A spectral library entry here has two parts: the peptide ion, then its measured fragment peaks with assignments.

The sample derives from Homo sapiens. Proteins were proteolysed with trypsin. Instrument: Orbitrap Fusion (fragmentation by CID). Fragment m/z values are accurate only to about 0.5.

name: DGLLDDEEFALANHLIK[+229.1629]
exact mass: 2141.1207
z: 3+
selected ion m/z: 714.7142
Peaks
1218.49 | 0.04 [b11],
1105.31 | 0.03 [b10],
1053.43 | 0.04,
929.07 | 1.00 [y14 2+],
920.04 | 0.03 [y14-H2O 2+],
887.12 | 0.03,
883.62 | 0.06,
873.46 | 0.06,
872.51 | 0.99 [y13 2+],
863.87 | 0.03,
827.34 | 0.04 [b15 2+],
818.38 | 0.03 [b15-H2O 2+],
814.97 | 0.25 [y12 2+],
806.27 | 0.07,
794.87 | 0.03,
757.34 | 0.12 [y11 2+],
750.39 | 0.03,
705.70 | 0.08,
702.98 | 0.18,
696.87 | 0.06,
696.21 | 0.03,
692.93 | 0.14 [y10 2+],
687.94 | 0.04,
684.03 | 0.03 [y10-H2O 2+],
657.41 | 0.10 [y15 3+],
629.12 | 0.04,
628.30 | 0.12 [y9 2+],
619.66 | 0.11,
602.33 | 0.03 [y3],
554.79 | 0.08 [y8 2+],
536.28 | 0.03,
519.40 | 0.09 [y7 2+],
514.16 | 0.04 [b5],
489.32 | 0.08 [y2],
473.25 | 0.03,
462.82 | 0.13 [y6 2+],
399.19 | 0.06 [b4],
376.23 | 0.12 [y1],
370.37 | 0.03,
286.06 | 0.16 [b3]
Confidence in the match: high

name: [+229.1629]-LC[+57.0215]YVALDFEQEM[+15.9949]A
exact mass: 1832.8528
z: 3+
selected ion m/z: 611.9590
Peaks
1069.35 | 0.09 [y9],
1064.48 | 0.08 [b7],
949.43 | 0.07 [b6],
886.23 | 0.08 [y7 13C],
885.27 | 0.22 [y7],
837.40 | 0.09 [b5 13C],
836.38 | 0.34 [b5],
808.45 | 0.10 [a5],
799.45 | 0.08 [b11 2+],
770.25 | 0.14 [y6],
766.38 | 0.10,
765.37 | 0.13 [b4],
729.57 | 1.00,
728.69 | 0.17,
716.62 | 0.08,
673.33 | 0.43,
672.63 | 0.57,
671.04 | 0.21 [b9 2+],
666.21 | 0.10 [b3],
623.20 | 0.11 [y5],
616.47 | 0.11,
605.83 | 0.25,
602.87 | 0.29,
600.42 | 0.10,
595.23 | 0.08,
594.23 | 0.21,
589.24 | 0.10,
582.20 | 0.10,
576.23 | 0.08,
566.97 | 0.10,
532.68 | 0.15 [b7 2+],
505.27 | 0.12,
490.31 | 0.09,
489.30 | 0.27,
475.30 | 0.35 [b6 2+ or a2],
418.67 | 0.30,
383.12 | 0.12,
377.17 | 0.17,
376.22 | 0.46,
369.15 | 0.09
Confidence in the match: high